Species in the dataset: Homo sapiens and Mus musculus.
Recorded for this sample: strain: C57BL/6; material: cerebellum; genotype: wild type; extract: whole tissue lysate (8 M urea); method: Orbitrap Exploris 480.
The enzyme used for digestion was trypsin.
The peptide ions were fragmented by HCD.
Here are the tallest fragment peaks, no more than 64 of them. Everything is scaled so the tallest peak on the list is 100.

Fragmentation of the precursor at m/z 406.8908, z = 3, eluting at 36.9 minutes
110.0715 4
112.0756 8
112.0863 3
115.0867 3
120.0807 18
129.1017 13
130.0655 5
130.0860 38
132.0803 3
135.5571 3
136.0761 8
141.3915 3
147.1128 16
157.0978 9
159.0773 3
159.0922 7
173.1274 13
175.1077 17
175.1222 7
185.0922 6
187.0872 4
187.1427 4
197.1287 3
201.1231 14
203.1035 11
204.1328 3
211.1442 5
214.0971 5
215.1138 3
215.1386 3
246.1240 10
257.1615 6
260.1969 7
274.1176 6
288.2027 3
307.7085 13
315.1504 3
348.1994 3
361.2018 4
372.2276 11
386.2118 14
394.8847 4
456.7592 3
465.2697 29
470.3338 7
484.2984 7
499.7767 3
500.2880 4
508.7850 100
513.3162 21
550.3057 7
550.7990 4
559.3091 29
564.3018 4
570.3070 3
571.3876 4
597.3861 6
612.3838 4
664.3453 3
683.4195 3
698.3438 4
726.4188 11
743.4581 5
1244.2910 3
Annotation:
508.7850 → y8++
465.2697 → y7++
559.3091 → y9++
175.1077 → a2
307.7085 → y5++
372.2276 → y6++
726.4188 → y6-NH3
203.1035 → b2
246.1240 → SW-CO internal
159.0922 → immonium W
550.3057 → y9-H2O++
484.2984 → y4-NH3
185.0922 → b2-H2O
274.1176 → SW internal
597.3861 → y5-NH3
743.4581 → y6
550.7990 → y9-NH3++
499.7767 → y8-H2O++
288.2027 → y2
112.0863 → immonium R-NH3
456.7592 → y7-NH3++
Candidate peptides:
1. TTSWELGRLR - very strong, 99%
Calculated monoisotopic mass: 1217.6517 Da | Explained intensity: 50% | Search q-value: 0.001